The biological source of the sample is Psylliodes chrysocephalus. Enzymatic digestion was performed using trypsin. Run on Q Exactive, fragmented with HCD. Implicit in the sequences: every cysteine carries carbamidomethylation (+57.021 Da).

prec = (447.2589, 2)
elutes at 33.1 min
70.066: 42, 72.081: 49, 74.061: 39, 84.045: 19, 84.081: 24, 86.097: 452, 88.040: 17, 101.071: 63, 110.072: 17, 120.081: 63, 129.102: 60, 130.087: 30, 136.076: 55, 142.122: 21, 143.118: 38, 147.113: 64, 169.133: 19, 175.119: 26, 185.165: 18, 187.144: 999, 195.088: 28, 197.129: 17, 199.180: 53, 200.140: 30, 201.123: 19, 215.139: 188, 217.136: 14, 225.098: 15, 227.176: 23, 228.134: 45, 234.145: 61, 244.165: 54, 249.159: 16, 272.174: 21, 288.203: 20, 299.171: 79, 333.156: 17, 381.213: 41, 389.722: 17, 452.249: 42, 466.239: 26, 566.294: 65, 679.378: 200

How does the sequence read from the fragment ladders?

Charge 2+ and m/z 447.2589 put the neutral mass of the precursor at 892.503 Da.

y ions, from the C-terminus, starting at water plus a proton (19.018):
y1 147.113: +128.095 = K
y2 234.145: +87.032 = S
y3 381.213: +147.068 = F
y4 452.249: +71.036 = A
y5 566.294: +114.045 = N
y6 679.378: +113.084 = L/I
Step from the last y ion to MH+: 214.13 = a mass that would fit L/I + T

Result: [214.13 Da]LNAFSK, incomplete where a mass is shown. Leu and Ile weigh the same, so both are written L.

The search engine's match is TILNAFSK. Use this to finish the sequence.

- TI: calculated 214.132, observed 214.13
The whole peptide comes to 892.502 Da, against 892.503 measured.

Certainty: 0.99
Matched peaks: 74.061: a1; 84.081: immonium K-NH3; 86.097: immonium L/I; 120.081: immonium F; 129.102: y1-H2O; 130.087: y1-NH3; 147.113: y1; 187.144: a2; 197.129: b2-H2O; 199.180: internal IL-CO; 200.140: internal LN-CO; 215.139: b2; 227.176: internal IL; 228.134: internal LN; 234.145: y2; 299.171: internal LNA; 333.156: internal NAF; 381.213: y3; 452.249: y4; 566.294: y5; 679.378: y6